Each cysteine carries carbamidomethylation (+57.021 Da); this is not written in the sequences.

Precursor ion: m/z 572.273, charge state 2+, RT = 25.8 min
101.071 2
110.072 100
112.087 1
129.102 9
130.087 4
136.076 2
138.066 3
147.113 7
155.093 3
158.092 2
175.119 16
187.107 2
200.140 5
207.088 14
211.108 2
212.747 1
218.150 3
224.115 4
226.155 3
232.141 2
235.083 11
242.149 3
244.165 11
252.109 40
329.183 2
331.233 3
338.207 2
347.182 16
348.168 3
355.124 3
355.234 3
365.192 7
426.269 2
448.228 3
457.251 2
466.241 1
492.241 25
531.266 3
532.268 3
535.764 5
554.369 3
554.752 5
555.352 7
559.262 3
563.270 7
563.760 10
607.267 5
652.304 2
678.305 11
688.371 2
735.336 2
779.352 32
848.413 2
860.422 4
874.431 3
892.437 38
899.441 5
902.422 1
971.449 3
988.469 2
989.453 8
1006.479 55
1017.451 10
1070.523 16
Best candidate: HNLTADTSER (confidence 0.99)
PTMs: none; Monoisotopic mass: 1142.5316 Da; Intensity explained: 72%; Bonds covered: 7 of 9; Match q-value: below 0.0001; Protein match: Sodium/hydrogen exchanger 2 (Slc9a2, Q3ZAS0); Location: 623-632; Organism: Mus musculus; Measured neutral mass: 1142.531 Da
Peak identities:
101.071 2 unassigned
110.072 100 imm H
112.087 1 imm R-NH3
129.102 9 unassigned
130.087 4 unassigned
136.076 2 unassigned
138.066 3 unassigned
147.113 7 unassigned
155.093 3 unassigned
158.092 2 y1-NH3
175.119 16 y1
187.107 2 unassigned
200.140 5 unassigned
207.088 14 unassigned
211.108 2 unassigned
212.747 1 unassigned
218.150 3 unassigned
224.115 4 a2
226.155 3 unassigned
232.141 2 unassigned
235.083 11 b2-NH3
242.149 3 unassigned
244.165 11 unassigned
252.109 40 b2
329.183 2 internal NLT
331.233 3 unassigned
338.207 2 unassigned
347.182 16 b3-H2O
348.168 3 b3-NH3
355.124 3 unassigned
355.234 3 unassigned
365.192 7 b3
426.269 2 unassigned
448.228 3 b4-H2O
457.251 2 unassigned
466.241 1 b4
492.241 25 y4
531.266 3 unassigned
532.268 3 unassigned
535.764 5 unassigned
554.369 3 unassigned
554.752 5 unassigned
555.352 7 unassigned
559.262 3 unassigned
563.270 7 p-H2O^2+
563.760 10 p-NH3^2+
607.267 5 y5
652.304 2 b6
678.305 11 y6
688.371 2 unassigned
735.336 2 b7-H2O
779.352 32 y7
848.413 2 unassigned
860.422 4 unassigned
874.431 3 y8-H2O
892.437 38 y8
899.441 5 unassigned
902.422 1 unassigned
971.449 3 unassigned
988.469 2 y9-H2O
989.453 8 y9-NH3
1006.479 55 y9
1017.451 10 unassigned
1070.523 16 unassigned

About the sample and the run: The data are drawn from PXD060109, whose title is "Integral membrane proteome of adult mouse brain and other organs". The sample comes from Mus musculus. Conditions of this sample: genotype: wild type; material: intestine; extract: integral membrane fraction (carbonate-extracted); time: adult. The protease used was trypsin.